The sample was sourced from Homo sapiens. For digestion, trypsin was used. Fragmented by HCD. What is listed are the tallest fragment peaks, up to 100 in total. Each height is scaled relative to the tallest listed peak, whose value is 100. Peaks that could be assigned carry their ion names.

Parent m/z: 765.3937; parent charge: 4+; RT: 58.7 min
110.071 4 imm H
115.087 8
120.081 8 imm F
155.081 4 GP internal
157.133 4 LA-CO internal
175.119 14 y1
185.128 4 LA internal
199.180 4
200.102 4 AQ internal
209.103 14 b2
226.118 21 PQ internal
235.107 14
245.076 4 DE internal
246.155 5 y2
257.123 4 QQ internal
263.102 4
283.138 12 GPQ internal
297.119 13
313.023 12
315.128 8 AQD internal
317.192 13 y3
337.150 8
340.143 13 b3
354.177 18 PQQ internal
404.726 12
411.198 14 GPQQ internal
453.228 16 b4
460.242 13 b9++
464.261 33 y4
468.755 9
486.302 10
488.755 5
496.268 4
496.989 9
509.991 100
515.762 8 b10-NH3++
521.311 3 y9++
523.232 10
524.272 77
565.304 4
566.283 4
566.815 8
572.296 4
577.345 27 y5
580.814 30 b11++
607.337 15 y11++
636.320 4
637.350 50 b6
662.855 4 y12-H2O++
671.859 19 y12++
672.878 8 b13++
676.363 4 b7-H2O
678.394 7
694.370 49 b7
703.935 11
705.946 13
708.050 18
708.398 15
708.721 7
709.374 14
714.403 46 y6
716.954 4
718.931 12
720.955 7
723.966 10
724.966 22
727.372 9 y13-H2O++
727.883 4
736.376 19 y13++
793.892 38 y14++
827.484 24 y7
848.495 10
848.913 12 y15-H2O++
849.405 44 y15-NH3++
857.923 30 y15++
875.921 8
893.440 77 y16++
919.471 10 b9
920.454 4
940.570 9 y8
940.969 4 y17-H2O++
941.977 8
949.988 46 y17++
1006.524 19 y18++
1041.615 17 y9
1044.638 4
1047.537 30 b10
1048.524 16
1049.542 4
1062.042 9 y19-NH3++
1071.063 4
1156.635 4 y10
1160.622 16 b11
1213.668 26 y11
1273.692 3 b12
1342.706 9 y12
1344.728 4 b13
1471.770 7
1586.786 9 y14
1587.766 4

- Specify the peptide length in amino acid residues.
  It contains 28 residues.

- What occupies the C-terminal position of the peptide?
  Arginine, i.e. R.

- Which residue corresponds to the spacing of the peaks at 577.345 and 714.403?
  The interval measures 137.058 and matches histidine (H), residue mass 137.059.

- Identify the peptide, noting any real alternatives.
  1. AHMLALGPQQLLAQDEEGDTLLHLFAAR - fairly high

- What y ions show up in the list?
  y1, y2, y3, y4, y5, y6, y7, y8, y9, y10, y11, y12, y13, y14, y15, y16, y17 and y18.

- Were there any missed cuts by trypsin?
  No, none.

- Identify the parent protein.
  NF-kappa-B inhibitor delta (NFKBID, Q8NI38), residues 32 to 59.